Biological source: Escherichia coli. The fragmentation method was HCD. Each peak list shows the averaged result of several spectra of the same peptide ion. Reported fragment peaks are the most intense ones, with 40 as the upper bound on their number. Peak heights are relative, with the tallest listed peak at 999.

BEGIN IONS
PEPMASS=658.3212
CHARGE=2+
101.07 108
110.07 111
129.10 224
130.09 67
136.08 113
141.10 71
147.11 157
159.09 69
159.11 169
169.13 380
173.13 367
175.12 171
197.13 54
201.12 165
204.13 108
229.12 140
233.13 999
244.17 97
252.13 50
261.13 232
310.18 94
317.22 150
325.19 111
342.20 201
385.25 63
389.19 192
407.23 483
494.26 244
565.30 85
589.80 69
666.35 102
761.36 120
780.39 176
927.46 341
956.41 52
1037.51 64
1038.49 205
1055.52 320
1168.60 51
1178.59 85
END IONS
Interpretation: M[Oxidation]IQFNTASPYK (99%)
Modified residues: oxidation on M1
Chemical formula: C59H90N14O18S
Share of listed intensity explained: 63%
Assignments: 101.07 = Imm-Q, 129.10 = y1-H2O, 130.09 = y1-NH3, 136.08 = Imm-Y, 147.11 = y1, 197.13 = b2-CH4SO, 233.13 = a2, 261.13 = b2, 310.18 = y2, 325.19 = b3-CH4SO, 389.19 = b3, 407.23 = y3, 494.26 = y4, 565.30 = y5, 666.35 = y6, 780.39 = y7, 927.46 = y8, 1037.51 = y9-H2O, 1038.49 = y9-NH3, 1055.52 = y9, 1168.60 = y10